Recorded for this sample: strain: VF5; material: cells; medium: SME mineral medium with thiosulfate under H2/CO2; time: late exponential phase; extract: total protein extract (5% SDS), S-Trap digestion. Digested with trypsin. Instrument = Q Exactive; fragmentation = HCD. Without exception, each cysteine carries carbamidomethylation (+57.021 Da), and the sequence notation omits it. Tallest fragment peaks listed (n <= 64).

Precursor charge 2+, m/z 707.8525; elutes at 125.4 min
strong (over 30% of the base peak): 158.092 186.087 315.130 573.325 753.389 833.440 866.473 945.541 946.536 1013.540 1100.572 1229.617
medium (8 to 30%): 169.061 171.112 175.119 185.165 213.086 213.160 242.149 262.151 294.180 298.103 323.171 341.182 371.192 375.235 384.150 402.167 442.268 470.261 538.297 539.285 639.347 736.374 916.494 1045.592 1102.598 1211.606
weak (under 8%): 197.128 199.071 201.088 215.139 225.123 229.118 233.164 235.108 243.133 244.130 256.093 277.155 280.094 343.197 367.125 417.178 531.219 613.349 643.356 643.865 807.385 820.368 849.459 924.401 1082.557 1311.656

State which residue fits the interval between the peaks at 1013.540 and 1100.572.
The interval measures 87.032 and matches serine (S), residue mass 87.032.

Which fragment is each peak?
y1+ at 175.119, y2+ at 262.151, y3+ at 375.235, y4+ at 538.297, y5+ at 639.347, y6+ at 753.389, y7+ at 866.473, y8+ at 1013.540, y9+ at 1100.572, y10+ at 1229.617, b2+ at 186.087, b3+ at 315.130, y9-H2O+ at 1082.557, y10-H2O+ at 1211.606, b2-NH3+ at 169.061, b3-NH3+ at 298.103, b4-H2O+ at 384.150, b5-H2O+ at 531.219, a2+ at 158.092, int AE at 201.088, int SF at 235.108, int YL at 277.155

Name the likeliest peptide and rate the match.
NAESFINTYLSR
Posterior probability: 0.99

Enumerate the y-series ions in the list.
y1, y2, y3, y4, y5, y6, y7, y8, y9 and y10.

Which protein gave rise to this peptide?
Probable inorganic carbon transporter subunit DabA (dabA, O67026), residues 351 to 362.